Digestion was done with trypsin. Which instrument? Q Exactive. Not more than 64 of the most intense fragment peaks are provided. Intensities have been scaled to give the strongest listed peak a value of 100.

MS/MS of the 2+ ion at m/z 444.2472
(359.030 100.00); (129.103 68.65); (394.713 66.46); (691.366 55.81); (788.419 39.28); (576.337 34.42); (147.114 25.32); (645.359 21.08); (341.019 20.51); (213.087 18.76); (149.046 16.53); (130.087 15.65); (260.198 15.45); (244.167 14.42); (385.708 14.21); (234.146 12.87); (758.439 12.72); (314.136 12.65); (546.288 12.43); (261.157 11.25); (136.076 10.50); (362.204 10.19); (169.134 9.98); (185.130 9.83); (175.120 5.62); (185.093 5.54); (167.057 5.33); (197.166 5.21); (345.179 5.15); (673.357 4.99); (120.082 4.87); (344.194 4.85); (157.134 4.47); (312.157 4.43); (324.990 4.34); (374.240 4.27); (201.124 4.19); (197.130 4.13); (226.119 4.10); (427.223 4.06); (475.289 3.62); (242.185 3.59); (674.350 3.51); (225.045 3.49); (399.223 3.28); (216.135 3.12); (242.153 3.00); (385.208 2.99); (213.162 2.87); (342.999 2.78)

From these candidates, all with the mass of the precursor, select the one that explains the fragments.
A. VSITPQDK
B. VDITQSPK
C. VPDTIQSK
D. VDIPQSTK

Option: C; peptide: VPDTIQSK.

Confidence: confident
Peak identities: y1 147.114; y2 234.146; y3 362.204; y4 475.289; y5 576.337; y6 691.366; y7 788.419; y7 2+ 394.713; b2 197.130; b3 312.157; y1-H2O 129.103; y1-NH3 130.087; y2-H2O 216.135; y3-H2O 344.194; y3-NH3 345.179; y6-H2O 673.357; y7-H2O 2+ 385.708; a2 169.134; internal PD-CO 185.093; internal PD 213.087; internal IQ 242.153; internal PDT 314.136; internal PDTI 427.223